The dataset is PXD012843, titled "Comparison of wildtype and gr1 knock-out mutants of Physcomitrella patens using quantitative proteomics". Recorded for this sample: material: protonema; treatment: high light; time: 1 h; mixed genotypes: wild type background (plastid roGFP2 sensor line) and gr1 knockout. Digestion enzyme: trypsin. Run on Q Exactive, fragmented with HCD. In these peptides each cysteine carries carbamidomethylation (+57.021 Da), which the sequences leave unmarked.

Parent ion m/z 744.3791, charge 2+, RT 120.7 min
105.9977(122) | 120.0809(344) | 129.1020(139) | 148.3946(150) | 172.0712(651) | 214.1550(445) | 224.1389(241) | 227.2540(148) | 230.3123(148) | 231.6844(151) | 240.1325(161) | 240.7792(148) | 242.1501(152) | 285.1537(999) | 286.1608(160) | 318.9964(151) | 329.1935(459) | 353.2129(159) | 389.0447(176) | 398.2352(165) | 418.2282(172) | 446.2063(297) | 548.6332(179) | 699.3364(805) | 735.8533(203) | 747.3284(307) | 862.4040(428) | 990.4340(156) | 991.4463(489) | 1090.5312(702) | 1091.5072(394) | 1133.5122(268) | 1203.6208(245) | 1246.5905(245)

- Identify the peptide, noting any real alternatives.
  #1 GNLIVEYPGSEPGR: firm

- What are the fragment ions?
  329.1935 y3 +PGR; 699.3364 y7; 862.4040 y8 +Y; 991.4463 y9 +E; 1090.5312 y10 +V; 1203.6208 y11 +I; 172.0712 b2 +GN; 285.1537 b3 +L; 398.2352 b4 +I; 735.8533 precursor-NH3^2+

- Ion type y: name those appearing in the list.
  y3, y7, y8, y9, y10 and y11.

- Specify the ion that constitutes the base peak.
  Peak m/z 285.1537 -> b3: the first 3 residues (GNL), charge 1+.